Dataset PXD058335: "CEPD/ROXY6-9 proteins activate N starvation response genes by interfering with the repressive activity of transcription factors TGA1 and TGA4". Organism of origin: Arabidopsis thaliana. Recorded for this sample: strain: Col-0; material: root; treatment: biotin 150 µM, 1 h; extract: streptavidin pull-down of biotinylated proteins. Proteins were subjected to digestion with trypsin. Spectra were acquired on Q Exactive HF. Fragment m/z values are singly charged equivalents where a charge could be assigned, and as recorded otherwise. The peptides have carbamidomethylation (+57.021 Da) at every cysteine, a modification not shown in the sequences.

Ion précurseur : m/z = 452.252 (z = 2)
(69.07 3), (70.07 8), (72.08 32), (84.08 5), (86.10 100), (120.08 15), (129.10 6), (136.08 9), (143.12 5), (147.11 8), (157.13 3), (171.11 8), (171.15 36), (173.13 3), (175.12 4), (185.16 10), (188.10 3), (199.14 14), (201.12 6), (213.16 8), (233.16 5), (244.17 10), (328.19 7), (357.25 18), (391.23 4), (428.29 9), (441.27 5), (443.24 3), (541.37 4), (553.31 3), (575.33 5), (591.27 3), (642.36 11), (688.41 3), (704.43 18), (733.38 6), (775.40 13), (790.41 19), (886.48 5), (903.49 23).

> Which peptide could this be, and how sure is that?
IGGGLDFPK
Probability correct: 0.99

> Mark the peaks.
{"70.07": "immonium P", "84.08": "immonium K-NH3", "86.10": "immonium L/I", "120.08": "immonium F", "129.10": "y1-H2O", "143.12": "a2", "147.11": "y1", "171.11": "b2", "244.17": "y2", "391.23": "y3", "443.24": "precursor-H2O^2", "733.38": "y7", "790.41": "y8", "903.49": "precursor"}

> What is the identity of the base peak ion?
The identity of the m/z 86.10 peak is immonium L/I: the immonium ion of leucine or isoleucine.

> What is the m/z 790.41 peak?
The peak at m/z 790.41 belongs to y8, i.e. the last 8 residues (GGGLDFPK), charge 1+.

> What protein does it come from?
2-oxoadipate dioxygenase/decarboxylase (AT9943_LOCUS2270, A0A7G2DTF4), residues 396 to 404 (other genes whose proteins hold it: 3).

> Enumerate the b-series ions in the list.
b2.